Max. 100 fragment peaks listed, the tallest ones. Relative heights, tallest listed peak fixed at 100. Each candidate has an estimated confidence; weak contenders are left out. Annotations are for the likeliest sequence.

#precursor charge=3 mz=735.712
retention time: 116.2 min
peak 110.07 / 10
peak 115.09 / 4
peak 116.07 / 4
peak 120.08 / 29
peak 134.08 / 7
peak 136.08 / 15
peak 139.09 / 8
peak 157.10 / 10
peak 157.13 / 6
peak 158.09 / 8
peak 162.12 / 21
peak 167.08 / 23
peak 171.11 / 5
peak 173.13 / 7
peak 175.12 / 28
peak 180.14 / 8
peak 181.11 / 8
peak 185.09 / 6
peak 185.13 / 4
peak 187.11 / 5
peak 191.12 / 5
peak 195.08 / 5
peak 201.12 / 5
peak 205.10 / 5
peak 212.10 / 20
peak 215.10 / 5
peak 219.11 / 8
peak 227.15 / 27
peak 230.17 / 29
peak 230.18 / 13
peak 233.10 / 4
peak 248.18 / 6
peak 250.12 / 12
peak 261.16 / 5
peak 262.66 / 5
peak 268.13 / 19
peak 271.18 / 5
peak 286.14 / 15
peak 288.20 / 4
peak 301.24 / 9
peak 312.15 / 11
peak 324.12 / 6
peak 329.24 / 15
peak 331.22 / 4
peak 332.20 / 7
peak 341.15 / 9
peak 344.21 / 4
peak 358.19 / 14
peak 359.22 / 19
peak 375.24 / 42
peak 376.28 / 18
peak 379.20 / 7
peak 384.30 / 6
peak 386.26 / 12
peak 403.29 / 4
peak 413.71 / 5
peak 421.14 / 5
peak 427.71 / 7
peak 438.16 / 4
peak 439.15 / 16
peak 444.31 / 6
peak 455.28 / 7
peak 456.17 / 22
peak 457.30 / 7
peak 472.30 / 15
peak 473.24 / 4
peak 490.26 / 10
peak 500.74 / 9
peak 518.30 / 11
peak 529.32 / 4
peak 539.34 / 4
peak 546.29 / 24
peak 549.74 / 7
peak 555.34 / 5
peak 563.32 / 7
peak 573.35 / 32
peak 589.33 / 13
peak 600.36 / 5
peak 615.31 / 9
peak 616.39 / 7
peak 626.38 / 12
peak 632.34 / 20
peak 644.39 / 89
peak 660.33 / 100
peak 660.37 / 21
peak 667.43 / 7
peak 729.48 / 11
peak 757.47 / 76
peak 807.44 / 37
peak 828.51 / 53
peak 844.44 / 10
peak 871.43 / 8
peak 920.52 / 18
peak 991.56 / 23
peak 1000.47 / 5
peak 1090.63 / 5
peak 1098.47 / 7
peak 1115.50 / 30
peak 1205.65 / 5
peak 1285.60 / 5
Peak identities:
y1: 175.12
y2: 288.20
y3: 375.24
y4: 490.26
y5: 589.33
y6: 660.37
y7: 807.44
y8: 920.52
y9: 991.56
y10: 1090.63
y11: 1205.65
b1: 329.24
b2: 386.26
b3: 546.29
b4: 660.33
b6: 871.43
b7: 1000.47
b8: 1115.50
b10: 1285.60
y1-NH3: 158.09
y2-NH3: 271.18
y4-NH3: 473.24
b8-NH3: 1098.47
a1: 301.24
a3: 518.30
a4: 632.34
int DVA: 286.14
int AIF: 332.20
int PNE: 341.15
int PNED: 456.17
immonium F: 120.08
intact tag: 230.17
Suggested sequence: [+229.1629]-VGC[+57.0215]NPNEDVAIFAVDSLR (0.99)
Mods: a TMT 6/10/11-plex tag on the N-terminus and carbamidomethylation on C3 | Molecular formula: C92[13C]4H154N25[15N]O31S | Bond coverage: 16 of 17 | Precursor neutral mass: 2204.114 Da

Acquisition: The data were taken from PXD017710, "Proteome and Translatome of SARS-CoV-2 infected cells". The sample under study is from Homo sapiens. The sample: run type: fraction series; material: cells; fraction: 4. Peptides were generated by digestion with trypsin. The mass spectrometer used was Q Exactive HF, with HCD as the fragmentation method.